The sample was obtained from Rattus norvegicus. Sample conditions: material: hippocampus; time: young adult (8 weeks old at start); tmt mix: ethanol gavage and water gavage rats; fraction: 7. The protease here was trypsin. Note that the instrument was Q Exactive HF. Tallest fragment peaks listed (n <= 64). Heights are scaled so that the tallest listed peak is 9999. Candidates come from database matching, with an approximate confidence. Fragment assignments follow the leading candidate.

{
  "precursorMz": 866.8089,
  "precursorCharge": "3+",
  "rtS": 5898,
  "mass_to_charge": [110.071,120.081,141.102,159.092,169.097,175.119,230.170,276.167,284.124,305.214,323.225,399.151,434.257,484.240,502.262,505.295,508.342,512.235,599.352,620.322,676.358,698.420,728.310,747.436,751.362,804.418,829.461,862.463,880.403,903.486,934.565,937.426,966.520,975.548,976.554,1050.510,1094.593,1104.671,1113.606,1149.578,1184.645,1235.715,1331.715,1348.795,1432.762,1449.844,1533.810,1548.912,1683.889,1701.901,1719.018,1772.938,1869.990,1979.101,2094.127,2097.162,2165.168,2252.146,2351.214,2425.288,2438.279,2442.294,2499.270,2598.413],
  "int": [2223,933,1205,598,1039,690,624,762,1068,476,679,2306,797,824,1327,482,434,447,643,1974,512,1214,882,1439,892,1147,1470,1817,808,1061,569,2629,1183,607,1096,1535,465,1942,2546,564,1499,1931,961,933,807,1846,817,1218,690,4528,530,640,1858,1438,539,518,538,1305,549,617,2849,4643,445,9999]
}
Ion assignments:
175.12: y1
276.17: y2
305.21: intact tag
434.26: b1
502.26: y4
505.30: b2
620.32: b3
751.36: b4
880.40: b5
934.57: y5
937.43: b6
1050.51: b7
1104.67: y7
1149.58: b8
1235.72: y8
1348.80: y9
1449.84: y10
1548.91: y11
1719.02: y13
1979.10: y15
2094.13: y16
2097.16: b14
2165.17: y17
2598.41: p
Sequence: [TMTpro]-EAN[Deamidated]MEGIVTIMGLK[TMTpro]PETR (confidence 0.99)
Modified residues: a TMTpro tag on the N-terminus, deamidation on N3 and a TMTpro tag on K14
Molecular formula: C100[13C]14H194N24[15N]4O35S2
Theoretical neutral mass: 2597.4054 Da
Mass error: -0.2 ppm
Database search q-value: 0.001
From protein: Neural cell adhesion molecule 1 (Ncam1, P13596)
Protein's organism: Rattus norvegicus